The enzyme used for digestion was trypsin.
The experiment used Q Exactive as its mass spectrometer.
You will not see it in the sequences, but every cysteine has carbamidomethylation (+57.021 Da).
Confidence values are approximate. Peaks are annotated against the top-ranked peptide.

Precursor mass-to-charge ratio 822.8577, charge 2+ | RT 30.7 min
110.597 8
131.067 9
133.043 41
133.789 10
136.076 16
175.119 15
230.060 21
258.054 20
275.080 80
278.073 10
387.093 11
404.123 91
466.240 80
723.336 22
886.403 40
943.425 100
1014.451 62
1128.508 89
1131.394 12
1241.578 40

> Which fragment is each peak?
y9: 943.425
b3: 404.123
y11: 1128.508
y4: 466.240
b2: 275.080
y10: 1014.451
a1: 133.043
y12: 1241.578
y8: 886.403
y7: 723.336
b2-NH3: 258.054
imm(Y): 136.076
y1: 175.119
b3-NH3: 387.093

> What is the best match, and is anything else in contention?
* CNELNAGYAADGYAR, secure, 99%